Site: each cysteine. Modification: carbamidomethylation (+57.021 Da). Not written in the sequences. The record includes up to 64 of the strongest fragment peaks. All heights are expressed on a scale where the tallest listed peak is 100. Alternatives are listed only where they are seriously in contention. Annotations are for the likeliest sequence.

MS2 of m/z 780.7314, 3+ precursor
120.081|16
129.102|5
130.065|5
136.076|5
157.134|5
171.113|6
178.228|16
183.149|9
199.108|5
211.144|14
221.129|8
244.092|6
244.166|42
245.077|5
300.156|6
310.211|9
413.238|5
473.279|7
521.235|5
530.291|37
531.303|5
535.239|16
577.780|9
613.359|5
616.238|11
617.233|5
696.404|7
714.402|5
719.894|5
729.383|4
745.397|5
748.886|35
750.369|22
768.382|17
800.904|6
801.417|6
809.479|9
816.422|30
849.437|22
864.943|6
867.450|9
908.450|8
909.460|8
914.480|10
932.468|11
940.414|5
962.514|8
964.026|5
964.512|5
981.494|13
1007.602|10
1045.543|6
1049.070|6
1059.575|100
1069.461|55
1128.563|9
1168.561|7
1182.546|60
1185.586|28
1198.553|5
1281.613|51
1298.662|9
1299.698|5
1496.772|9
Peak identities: y2 244.166; y6 750.369; y7 849.437; y8 962.514; y9 1059.575; y9 2+ 530.291; b2 245.077; b5 616.238; b8 940.414; b9 1069.461; b9 2+ 535.239; b10 1182.546; b11 1281.613; y1-H2O 129.102; internal-PL-CO 183.149; internal-PL 211.144; internal-NE 244.092; internal-LVP 310.211; internal-PLVY 473.279; imm. F 120.081; imm. Y 136.076
Likeliest peptide: DESFHPLNELVPLVYVEDPK (99%)
Formula: C108H162N24O34 | Monoisotopic mass: 2339.1685 Da | Mass error: +1.6 ppm | Species: Bos taurus | Peptide ends: one end was not made by the enzyme | Order not shown by the fragments: D1-E2, S3-H5, P6-N8, Y15-D18, P19-K20

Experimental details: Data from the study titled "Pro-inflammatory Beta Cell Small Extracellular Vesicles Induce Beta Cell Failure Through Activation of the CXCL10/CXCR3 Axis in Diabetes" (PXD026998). Taxon: Mus musculus. Sample details: strain: MIN6; material: small extracellular vesicles from beta cells. Proteins were subjected to digestion with trypsin. Fragmentation by HCD; spectra measured on Orbitrap Fusion Lumos.